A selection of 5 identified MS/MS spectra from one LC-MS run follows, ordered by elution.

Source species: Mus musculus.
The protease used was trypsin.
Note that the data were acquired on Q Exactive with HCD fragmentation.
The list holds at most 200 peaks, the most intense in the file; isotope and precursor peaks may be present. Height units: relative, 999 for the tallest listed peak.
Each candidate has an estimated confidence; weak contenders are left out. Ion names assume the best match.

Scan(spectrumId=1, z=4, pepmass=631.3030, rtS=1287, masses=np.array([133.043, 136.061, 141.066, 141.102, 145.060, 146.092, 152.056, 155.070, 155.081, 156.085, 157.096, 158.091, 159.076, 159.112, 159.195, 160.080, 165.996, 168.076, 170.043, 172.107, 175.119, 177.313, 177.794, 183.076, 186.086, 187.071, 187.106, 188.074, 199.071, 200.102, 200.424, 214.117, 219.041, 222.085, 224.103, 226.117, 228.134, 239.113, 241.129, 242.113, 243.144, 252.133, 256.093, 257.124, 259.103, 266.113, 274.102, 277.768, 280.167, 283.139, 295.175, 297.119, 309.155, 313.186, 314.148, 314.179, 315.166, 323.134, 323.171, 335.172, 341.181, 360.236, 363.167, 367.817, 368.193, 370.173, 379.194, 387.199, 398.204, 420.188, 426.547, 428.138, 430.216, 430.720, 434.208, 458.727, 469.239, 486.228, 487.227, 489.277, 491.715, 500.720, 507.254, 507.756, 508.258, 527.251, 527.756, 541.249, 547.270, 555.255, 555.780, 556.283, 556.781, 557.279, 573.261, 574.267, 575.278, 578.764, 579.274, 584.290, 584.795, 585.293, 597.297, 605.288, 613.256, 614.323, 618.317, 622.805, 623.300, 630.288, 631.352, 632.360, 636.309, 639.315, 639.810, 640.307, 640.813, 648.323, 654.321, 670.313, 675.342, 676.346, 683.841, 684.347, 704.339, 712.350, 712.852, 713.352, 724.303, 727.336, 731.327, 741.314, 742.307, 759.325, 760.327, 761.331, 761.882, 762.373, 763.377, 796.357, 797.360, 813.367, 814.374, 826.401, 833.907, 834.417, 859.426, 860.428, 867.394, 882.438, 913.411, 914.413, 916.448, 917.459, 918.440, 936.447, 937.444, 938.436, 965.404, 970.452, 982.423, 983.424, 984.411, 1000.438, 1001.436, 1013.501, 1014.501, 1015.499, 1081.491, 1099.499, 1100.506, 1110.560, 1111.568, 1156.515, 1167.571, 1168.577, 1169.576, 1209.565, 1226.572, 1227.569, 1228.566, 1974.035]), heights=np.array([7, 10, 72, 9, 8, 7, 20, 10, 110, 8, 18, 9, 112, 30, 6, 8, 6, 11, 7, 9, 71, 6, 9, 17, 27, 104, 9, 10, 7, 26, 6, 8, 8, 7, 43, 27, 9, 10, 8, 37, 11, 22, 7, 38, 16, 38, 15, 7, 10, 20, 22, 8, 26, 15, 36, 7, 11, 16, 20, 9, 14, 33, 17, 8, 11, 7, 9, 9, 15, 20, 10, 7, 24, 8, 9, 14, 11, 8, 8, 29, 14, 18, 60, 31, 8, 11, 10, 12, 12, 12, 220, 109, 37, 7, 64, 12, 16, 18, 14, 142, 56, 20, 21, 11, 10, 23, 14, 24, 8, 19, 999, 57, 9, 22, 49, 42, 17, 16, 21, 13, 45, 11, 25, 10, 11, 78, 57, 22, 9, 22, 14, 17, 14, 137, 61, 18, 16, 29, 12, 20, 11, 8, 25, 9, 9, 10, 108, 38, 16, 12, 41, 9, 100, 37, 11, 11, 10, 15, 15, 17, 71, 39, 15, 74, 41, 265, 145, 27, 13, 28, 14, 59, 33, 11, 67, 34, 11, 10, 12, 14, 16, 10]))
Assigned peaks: 145.060 internal-SG, 155.081 internal-PG, 156.085 internal-PG+i, 157.096 internal-VG, 158.091 y1-NH3, 159.076 a2, 159.112 internal-SV-CO, 160.080 a2+i, 172.107 y3-NH3(2+), 175.119 y1, 186.086 internal-QG, 187.071 b2, 187.106 internal-SV, 188.074 b2+i, 200.102 internal-AQ, 224.103 internal-PGS-H2O, 228.134 internal-VGA, 242.113 internal-PGS, 243.144 internal-NK, 252.133 internal-GPP, 256.093 b3-H2O, 257.124 internal-GAQ, 259.103 internal-SGN, 274.102 b3, 283.139 internal-QGP, 309.155 internal-GPPG, 314.148 internal-GAQG, 315.166 internal-KGE, 341.181 internal-PGSV, 360.236 y3, 387.199 internal-SGNK, 398.204 internal-PGSVG, 428.138 b5-NH3, 430.216 y8(2+), 430.720 y8(2+)+i, 458.727 y9(2+), 469.239 internal-PGSVGA, 489.277 y4, 491.715 b11-H2O(2+), 500.720 b11(2+), 507.254 y10(2+), 507.756 y10(2+)+i, 508.258 y10(2+)+2i, 541.249 b12-H2O(2+), 547.270 y11-NH3(2+), 555.255 b6-H2O, 555.780 y11(2+), 556.283 y11(2+)+i, 556.781 y11(2+)+2i, 557.279 y11(2+)+3i, 573.261 b6, 574.267 b6+i, 578.764 b13(2+), 584.290 y12(2+), 584.795 y12(2+)+i, 585.293 y12(2+)+2i, 613.256 b7-NH3, 618.317 y5, 639.315 y13-H2O(2+), 639.810 y13-NH3(2+), 640.307 y13-NH3(2+)+i, 640.813 y13-NH3(2+)+2i, 648.323 y13(2+), 675.342 y6, 676.346 y6+i, 683.841 y14(2+), 684.347 y14(2+)+i, 712.350 y15(2+), 712.852 y15(2+)+i, 713.352 y15(2+)+2i, 731.327 a8, 741.314 b8-H2O, 759.325 b8, 760.327 b8+i, 761.331 b8+2i, 761.882 y16(2+), 762.373 y7, 763.377 y7+i, 833.907 y18(2+), 834.417 y18(2+)+i, 859.426 y8, 860.428 y8+i, 882.438 y19(2+), 916.448 y9, 917.459 y9+i, 938.436 y20-NH3(2+), 982.423 b11-H2O, 983.424 b11-H2O+i, 1000.438 b11, 1001.436 b11+i, 1013.501 y10, 1014.501 y10+i, 1015.499 y10+2i, 1081.491 b12-H2O, 1099.499 b12, 1100.506 b12+i, 1110.560 y11, 1111.568 y11+i, 1156.515 b13, 1167.571 y12, 1168.577 y12+i, 1169.576 y12+2i, 1227.569 b14, 1228.566 b14+i
Candidate: GESGNKGEPGSVGAQGPPGPSGEEGKR - 0.99
Modifications: none
Precursor mass error: +1.4 ppm
Backbone bonds with an ion: 20 of 26
Source protein: Collagen alpha-2(I) chain (Col1a2, Q01149)
Species: Mus musculus

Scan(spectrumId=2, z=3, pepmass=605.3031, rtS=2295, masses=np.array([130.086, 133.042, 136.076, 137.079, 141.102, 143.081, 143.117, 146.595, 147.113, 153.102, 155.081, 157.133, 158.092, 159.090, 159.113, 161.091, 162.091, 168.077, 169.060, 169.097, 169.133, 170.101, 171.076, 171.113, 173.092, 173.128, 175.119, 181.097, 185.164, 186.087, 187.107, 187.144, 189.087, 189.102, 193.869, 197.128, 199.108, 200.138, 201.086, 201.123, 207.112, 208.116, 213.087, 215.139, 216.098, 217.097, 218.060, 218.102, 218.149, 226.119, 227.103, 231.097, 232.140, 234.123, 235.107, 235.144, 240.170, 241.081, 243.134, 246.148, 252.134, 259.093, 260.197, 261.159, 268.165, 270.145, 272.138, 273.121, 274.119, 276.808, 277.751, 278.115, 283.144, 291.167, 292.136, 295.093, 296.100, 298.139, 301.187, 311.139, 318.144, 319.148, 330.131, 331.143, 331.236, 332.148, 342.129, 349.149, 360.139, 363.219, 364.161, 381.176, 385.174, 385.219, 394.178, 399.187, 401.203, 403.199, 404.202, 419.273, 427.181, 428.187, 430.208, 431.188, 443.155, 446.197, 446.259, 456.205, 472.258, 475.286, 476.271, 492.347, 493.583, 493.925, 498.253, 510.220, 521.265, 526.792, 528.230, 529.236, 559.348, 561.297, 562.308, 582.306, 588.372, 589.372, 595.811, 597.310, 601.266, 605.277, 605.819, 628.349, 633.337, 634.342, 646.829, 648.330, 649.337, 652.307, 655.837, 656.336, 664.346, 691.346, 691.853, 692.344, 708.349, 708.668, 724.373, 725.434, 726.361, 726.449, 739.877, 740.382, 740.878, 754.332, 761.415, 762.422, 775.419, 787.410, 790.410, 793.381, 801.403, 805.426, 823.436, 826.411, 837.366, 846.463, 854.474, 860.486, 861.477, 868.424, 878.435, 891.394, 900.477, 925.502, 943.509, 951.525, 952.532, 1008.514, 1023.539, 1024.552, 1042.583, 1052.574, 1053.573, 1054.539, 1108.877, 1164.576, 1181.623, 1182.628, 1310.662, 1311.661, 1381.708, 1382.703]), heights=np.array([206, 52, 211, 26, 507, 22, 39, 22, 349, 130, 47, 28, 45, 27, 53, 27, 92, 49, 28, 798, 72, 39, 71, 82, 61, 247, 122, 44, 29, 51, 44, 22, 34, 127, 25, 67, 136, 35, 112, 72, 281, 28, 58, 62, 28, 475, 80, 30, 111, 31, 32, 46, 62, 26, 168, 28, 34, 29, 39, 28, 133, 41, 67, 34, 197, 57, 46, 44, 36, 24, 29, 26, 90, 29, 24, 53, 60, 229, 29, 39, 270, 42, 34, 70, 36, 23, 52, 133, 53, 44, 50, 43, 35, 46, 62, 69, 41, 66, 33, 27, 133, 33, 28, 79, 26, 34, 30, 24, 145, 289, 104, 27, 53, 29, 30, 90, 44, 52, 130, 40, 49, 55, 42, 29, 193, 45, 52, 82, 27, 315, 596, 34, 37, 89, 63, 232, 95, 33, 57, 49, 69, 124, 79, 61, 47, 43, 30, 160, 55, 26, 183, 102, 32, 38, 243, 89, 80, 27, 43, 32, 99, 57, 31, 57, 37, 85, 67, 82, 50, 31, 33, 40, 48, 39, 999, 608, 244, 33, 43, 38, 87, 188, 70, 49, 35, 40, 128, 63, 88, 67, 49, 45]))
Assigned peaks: 130.086 y1-NH3, 147.113 y1, 201.123 y4-NH3(2+), 207.112 a2, 208.116 a2+i, 216.098 internal-GSA, 217.097 b2-H2O, 218.102 b2-H2O+i, 235.107 b2, 252.134 internal-TPA-H2O, 260.197 y2, 270.145 internal-TPA, 298.139 internal-PAE, 318.144 b3-H2O, 319.148 b3-H2O+i, 330.131 internal-AEE, 331.236 y3, 342.129 internal-EET-H2O, 360.139 internal-EET, 363.219 y7(2+), 364.161 internal-PEH, 399.187 internal-TPAE, 427.181 internal-PAEE, 428.187 internal-PAEE+i, 475.286 y5, 476.271 y9(2+), 526.792 y10(2+), 528.230 internal-PAEET, 529.236 internal-PAEET+i, 582.306 y11-H2O(2+), 588.372 y6, 589.372 y6+i, 646.829 y12-H2O(2+), 655.837 y12(2+), 656.336 y12(2+)+i, 691.346 y13(2+), 691.853 y13(2+)+i, 725.434 y7, 739.877 y14(2+), 740.382 y14(2+)+i, 740.878 y14(2+)+2i, 790.410 y15(2+), 854.474 y8, 951.525 y9, 952.532 y9+i, 1052.574 y10, 1053.573 y10+i, 1164.576 y11-NH3, 1181.623 y11, 1182.628 y11+i, 1310.662 y12, 1311.661 y12+i, 1381.708 y13, 1382.703 y13+i
Candidate: FSTPAEETPEHLGSALK - 0.99
Modifications: none
Precursor mass error: -1.1 ppm
Backbone bonds with an ion: 14 of 16
Source protein: Protein shisa-5 (Shisa5, Q9D7I0)
Species: Mus musculus
Probably co-isolated: APVPASELLDAK (2+, m/z 605.84): 169.097 b2, 218.149 y2, 268.165 b3, 446.259 y4, 559.348 y5, 775.419 y7, 846.463 y8, 943.509 y9, 1042.583 y10

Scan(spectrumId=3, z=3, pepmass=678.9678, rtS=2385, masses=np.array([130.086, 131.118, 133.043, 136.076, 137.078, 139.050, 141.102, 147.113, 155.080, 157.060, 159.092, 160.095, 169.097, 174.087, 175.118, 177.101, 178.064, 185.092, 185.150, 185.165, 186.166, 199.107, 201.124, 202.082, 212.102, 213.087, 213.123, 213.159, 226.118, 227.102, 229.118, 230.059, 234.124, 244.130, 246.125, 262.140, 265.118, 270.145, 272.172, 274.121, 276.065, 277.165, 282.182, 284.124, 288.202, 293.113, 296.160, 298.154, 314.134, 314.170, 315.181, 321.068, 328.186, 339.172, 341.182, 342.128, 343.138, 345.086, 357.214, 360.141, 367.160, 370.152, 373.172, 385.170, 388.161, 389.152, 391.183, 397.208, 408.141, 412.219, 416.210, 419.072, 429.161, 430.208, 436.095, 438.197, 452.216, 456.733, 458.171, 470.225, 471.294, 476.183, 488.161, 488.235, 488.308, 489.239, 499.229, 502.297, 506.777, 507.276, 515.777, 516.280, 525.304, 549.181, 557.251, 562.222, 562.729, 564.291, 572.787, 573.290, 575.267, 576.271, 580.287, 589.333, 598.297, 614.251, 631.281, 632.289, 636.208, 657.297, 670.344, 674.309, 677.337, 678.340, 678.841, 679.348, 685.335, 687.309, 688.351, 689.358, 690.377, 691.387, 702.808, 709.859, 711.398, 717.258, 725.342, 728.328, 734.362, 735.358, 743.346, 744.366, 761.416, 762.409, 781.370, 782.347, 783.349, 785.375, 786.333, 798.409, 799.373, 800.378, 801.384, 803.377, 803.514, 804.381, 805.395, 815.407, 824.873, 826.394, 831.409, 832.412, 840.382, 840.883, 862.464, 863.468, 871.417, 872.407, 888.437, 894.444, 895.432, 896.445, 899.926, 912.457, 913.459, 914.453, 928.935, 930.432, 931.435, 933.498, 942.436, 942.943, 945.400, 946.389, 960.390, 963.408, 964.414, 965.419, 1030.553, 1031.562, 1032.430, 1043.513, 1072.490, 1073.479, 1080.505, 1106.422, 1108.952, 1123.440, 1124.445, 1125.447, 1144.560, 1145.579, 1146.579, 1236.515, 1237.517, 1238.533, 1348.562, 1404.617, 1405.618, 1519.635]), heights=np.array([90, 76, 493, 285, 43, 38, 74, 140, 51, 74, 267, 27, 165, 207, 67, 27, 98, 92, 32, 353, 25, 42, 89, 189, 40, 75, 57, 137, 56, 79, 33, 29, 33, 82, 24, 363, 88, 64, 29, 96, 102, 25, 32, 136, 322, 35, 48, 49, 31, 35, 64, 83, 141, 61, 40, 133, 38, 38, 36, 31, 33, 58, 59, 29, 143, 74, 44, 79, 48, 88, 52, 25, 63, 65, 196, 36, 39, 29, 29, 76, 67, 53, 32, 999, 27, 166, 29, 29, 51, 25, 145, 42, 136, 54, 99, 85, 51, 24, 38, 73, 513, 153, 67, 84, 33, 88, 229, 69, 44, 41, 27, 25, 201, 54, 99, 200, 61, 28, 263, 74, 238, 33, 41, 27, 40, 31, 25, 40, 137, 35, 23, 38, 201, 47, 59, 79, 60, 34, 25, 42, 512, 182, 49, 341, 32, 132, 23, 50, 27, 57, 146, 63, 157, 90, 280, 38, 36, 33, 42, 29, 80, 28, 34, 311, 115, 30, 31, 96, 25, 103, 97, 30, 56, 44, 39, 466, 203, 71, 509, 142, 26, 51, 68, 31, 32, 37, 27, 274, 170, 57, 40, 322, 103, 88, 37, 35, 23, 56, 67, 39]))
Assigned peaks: 130.086 y1-NH3, 133.043 immonium C(cam), 141.102 internal-PA-CO, 147.113 y1, 159.092 immonium W, 160.095 immonium W+i, 169.097 internal-PA, 174.087 a2, 185.092 internal-SP, 199.107 internal-PE-CO, 201.124 internal-LS, 202.082 b2, 213.087 internal-DP, 227.102 internal-PE, 229.118 internal-DL, 244.130 y2-H2O, 246.125 internal-SW-CO, 262.140 y2, 274.121 internal-SW, 276.065 internal-C(cam)D, 282.182 internal-PAL, 284.124 internal-DPA, 314.134 internal-SPE, 315.181 internal-WK, 321.068 internal-C(cam)C(cam), 341.182 internal-KDP, 342.128 internal-PED, 370.152 b3-H2O, 373.172 y3-H2O, 388.161 b3, 391.183 y3, 397.208 internal-DPAL, 412.219 internal-KDPA, 429.161 internal-SPED, 430.208 internal-WKD, 436.095 internal-C(cam)C(cam)D, 456.733 b8(2+), 470.225 y4-H2O, 476.183 internal-C(cam)DLS, 488.235 y4, 489.239 y4+i, 499.229 b4-NH3, 549.181 internal-LC(cam)C(cam)D, 557.251 y5-H2O, 562.222 y9(2+), 562.729 y9(2+)+i, 575.267 y5, 576.271 y5+i, 614.251 b5-NH3, 631.281 b5, 632.289 b5+i, 670.344 y6-H2O, 688.351 y6, 689.358 y6+i, 702.808 y12(2+), 781.370 b7-H2O, 782.347 b7-NH3, 783.349 b7-NH3+i, 785.375 y7-H2O, 799.373 b7, 800.378 b7+i, 801.384 b7+2i, 803.377 y7, 804.381 y7+i, 894.444 b8-H2O, 895.432 b8-NH3, 912.457 b8, 913.459 b8+i, 945.400 y8-H2O, 946.389 y8-NH3, 963.408 y8, 964.414 y8+i, 965.419 y8+2i, 1072.490 b9, 1106.422 y9-NH3, 1123.440 y9, 1124.445 y9+i, 1125.447 y9+2i, 1236.515 y10, 1237.517 y10+i, 1404.617 y12, 1405.618 y12+i, 1519.635 y13
Candidate: NSWKDPALC(cam)C(cam)DLSPEDK - 0.99
Modifications: carbamidomethylation on C9 and carbamidomethylation on C10
Precursor mass error: -0.3 ppm
Backbone bonds with an ion: 14 of 16

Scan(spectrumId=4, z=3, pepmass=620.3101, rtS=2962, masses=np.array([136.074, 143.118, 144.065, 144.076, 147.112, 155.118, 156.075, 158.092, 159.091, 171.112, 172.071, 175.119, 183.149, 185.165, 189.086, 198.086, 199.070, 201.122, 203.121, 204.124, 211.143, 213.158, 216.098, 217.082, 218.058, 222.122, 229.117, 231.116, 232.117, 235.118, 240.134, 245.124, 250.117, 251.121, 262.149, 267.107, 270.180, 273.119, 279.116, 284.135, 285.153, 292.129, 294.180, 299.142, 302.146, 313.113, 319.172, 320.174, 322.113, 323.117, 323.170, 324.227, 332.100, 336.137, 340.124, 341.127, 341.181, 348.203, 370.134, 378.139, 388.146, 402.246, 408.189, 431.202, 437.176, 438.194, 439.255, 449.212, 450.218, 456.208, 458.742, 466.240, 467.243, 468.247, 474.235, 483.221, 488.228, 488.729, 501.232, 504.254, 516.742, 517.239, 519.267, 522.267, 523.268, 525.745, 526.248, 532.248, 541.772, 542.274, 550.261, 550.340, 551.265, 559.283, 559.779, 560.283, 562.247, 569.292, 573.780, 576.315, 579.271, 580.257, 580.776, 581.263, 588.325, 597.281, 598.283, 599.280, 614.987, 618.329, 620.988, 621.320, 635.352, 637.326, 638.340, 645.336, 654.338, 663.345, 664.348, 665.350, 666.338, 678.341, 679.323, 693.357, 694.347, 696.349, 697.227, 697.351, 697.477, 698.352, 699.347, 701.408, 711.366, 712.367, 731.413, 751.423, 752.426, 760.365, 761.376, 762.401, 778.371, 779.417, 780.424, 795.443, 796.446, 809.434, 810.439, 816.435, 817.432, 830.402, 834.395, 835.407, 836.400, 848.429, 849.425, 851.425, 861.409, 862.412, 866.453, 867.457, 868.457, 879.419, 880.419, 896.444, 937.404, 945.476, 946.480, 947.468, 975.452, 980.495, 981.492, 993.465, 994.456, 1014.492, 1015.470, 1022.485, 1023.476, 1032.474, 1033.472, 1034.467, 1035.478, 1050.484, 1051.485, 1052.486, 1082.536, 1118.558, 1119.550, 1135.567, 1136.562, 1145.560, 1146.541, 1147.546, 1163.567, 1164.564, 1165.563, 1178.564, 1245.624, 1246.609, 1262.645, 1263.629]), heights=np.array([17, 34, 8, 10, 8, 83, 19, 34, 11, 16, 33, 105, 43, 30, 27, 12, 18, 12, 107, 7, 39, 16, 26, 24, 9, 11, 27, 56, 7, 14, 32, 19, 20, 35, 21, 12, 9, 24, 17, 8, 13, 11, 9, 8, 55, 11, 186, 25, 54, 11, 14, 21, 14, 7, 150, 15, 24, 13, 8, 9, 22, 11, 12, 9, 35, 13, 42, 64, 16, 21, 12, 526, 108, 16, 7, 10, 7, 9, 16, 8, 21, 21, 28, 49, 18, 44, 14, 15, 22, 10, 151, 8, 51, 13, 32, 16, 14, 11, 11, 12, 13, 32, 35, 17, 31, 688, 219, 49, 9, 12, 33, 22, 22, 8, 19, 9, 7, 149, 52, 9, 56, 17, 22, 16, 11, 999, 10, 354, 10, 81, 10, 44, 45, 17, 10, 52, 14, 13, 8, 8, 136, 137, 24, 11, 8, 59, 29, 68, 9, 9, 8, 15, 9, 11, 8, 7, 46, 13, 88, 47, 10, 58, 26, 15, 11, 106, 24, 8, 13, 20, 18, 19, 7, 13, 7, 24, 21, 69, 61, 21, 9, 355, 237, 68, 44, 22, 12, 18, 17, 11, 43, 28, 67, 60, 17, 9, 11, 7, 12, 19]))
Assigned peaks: 143.118 internal-GI-CO, 144.076 internal-NG-CO, 158.092 y1-NH3, 171.112 internal-GI, 172.071 internal-NG, 175.119 y1, 183.149 internal-PI-CO, 185.165 internal-IV-CO, 189.086 internal-DT-CO, 198.086 internal-TN-H2O, 199.070 internal-DT-H2O, 201.122 internal-ID-CO, 203.121 internal-VM-CO, 204.124 internal-VM-CO+i, 211.143 internal-PI, 213.158 internal-IV, 216.098 internal-TN, 217.082 internal-DT, 229.117 internal-ID, 231.116 internal-VM, 232.117 internal-VM+i, 235.118 internal-HP, 245.124 y2-NH3, 251.121 internal-MF-CO, 262.149 y2, 270.180 internal-GIV, 273.119 internal-TNG, 279.116 internal-MF, 285.153 internal-NGI, 292.129 internal-FGS, 299.142 y5(2+), 302.146 y3-NH3, 319.172 y3, 320.174 y3+i, 322.113 b3-H2O, 323.117 b3-H2O+i, 323.170 b6-H2O(2+), 324.227 internal-PII, 336.137 internal-MFG, 340.124 b3, 341.127 b3+i, 348.203 internal-HPI, 388.146 internal-DTNG, 437.176 b4, 439.255 internal-PIID, 449.212 y4-NH3, 450.218 y4-NH3+i, 466.240 y4, 467.243 y4+i, 468.247 y4+2i, 488.228 b9-H2O(2+), 488.729 b9-H2O(2+)+i, 516.742 b10-H2O(2+), 517.239 b10-H2O(2+)+i, 522.267 a5, 523.268 a5+i, 525.745 b10(2+), 526.248 b10(2+)+i, 532.248 b5-H2O, 550.261 b5, 551.265 b5+i, 573.780 b11-NH3(2+), 579.271 y5-H2O, 580.257 y5-NH3, 581.263 y5-NH3+i, 597.281 y5, 598.283 y5+i, 635.352 a6, 645.336 b6-H2O, 663.345 b6, 664.348 b6+i, 665.350 b6+2i, 678.341 y6-H2O, 679.323 y6-NH3, 696.349 y6, 697.351 y6+i, 698.352 y6+2i, 760.365 b7-H2O, 778.371 b7, 809.434 y7, 810.439 y7+i, 834.395 b16-NH3(2+), 851.425 a8, 861.409 b8-H2O, 862.412 b8-H2O+i, 866.453 y8, 867.457 y8+i, 868.457 y8+2i, 879.419 b8, 880.419 b8+i, 975.452 b9-H2O, 980.495 y9, 981.492 y9+i, 993.465 b9, 1022.485 a10, 1032.474 b10-H2O, 1033.472 b10-H2O+i, 1034.467 b10-H2O+2i, 1035.478 b10-H2O+3i, 1050.484 b10, 1051.485 b10+i, 1052.486 b10+2i, 1135.567 a11, 1136.562 a11+i, 1145.560 b11-H2O, 1146.541 b11-NH3, 1147.546 b11-NH3+i, 1163.567 b11, 1164.564 b11+i, 1165.563 b11+2i, 1178.564 y11-H2O, 1262.645 b12
Candidate: SDHPIIDTNGIVMFGSR - 0.99
Modifications: none
Precursor mass error: +2.2 ppm
Backbone bonds with an ion: 14 of 16
Source protein: Collagen alpha-1(V) chain (Col5a1, O88207)
Species: Mus musculus
Probably co-isolated: RFNTFIHEDIWNIR (3+, m/z 620.99): 402.246 y3, 519.267 b4, 588.325 y4, 666.338 b5, 701.408 y5, 779.417 b6, 816.435 y6, 945.476 y7, 1082.536 y8

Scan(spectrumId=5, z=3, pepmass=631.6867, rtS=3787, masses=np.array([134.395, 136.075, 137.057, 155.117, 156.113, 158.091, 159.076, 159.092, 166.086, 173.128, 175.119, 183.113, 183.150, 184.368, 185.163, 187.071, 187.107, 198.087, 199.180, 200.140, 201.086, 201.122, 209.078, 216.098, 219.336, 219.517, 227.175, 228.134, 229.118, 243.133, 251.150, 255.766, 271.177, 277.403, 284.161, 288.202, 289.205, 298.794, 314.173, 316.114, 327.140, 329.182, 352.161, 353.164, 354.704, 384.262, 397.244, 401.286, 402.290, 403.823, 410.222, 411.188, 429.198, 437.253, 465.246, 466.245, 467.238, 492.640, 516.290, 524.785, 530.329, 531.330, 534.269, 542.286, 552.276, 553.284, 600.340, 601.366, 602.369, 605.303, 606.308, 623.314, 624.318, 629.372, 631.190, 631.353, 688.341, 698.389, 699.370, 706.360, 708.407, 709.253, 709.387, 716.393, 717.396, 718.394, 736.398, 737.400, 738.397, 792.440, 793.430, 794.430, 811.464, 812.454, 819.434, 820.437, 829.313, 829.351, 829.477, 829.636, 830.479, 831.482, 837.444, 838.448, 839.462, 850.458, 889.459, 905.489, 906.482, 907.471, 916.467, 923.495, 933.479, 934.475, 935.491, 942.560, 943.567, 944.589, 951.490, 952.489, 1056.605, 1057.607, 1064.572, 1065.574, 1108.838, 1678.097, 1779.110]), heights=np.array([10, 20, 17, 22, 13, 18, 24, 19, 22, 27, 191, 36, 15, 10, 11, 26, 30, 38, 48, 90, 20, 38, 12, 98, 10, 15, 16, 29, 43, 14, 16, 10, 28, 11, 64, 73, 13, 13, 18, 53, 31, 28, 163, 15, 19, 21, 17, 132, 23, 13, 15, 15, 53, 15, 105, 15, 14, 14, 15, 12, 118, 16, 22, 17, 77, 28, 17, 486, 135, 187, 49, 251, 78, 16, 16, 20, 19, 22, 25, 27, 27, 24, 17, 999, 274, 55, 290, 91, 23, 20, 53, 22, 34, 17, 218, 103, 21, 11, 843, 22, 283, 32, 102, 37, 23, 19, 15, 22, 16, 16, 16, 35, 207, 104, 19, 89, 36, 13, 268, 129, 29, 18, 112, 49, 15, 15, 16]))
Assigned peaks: 158.091 y1-NH3, 159.076 internal-SA, 173.128 internal-LS-CO, 175.119 y1, 183.113 internal-LS-H2O, 187.071 internal-DA, 187.107 a2, 198.087 internal-TN-H2O, 199.180 internal-IL-CO, 200.140 internal-NI-CO, 201.086 internal-AE, 201.122 internal-LS, 216.098 internal-TN, 227.175 internal-IL, 228.134 internal-NI, 229.118 internal-LD, 243.133 internal-EL, 251.150 internal-HL, 271.177 y2-NH3, 288.202 y2, 289.205 y2+i, 314.173 internal-AEL, 316.114 internal-DAE, 329.182 internal-LTN, 352.161 b3, 353.164 b3+i, 384.262 y3-NH3, 401.286 y3, 402.290 y3+i, 410.222 b8-H2O(2+), 429.198 internal-LDAE, 437.253 a4, 465.246 b4, 466.245 b4+i, 467.238 b9-H2O(2+), 530.329 y4, 531.330 y4+i, 534.269 b5-H2O, 552.276 b5, 553.284 b5+i, 601.366 y5, 602.369 y5+i, 605.303 b6-H2O, 606.308 b6-H2O+i, 623.314 b6, 624.318 b6+i, 698.389 y6-H2O, 699.370 y6-NH3, 708.407 a7, 716.393 y6, 717.396 y6+i, 718.394 y6+2i, 736.398 b7, 737.400 b7+i, 738.397 b7+2i, 811.464 y7-H2O, 812.454 y7-NH3, 819.434 b8-H2O, 820.437 b8-H2O+i, 829.477 y7, 830.479 y7+i, 831.482 y7+2i, 837.444 b8, 838.448 b8+i, 923.495 a9, 933.479 b9-H2O, 934.475 b9-H2O+i, 942.560 y8, 943.567 y8+i, 951.490 b9, 952.489 b9+i, 1056.605 y9, 1057.607 y9+i, 1064.572 b10, 1065.574 b10+i
Candidate: DVHLSALTNILDAELIR - 0.99
Modifications: none
Precursor mass error: +0.8 ppm
Backbone bonds with an ion: 14 of 16
Source protein: Plasminogen activator inhibitor 1 (Serpine1, P22777)
Species: Mus musculus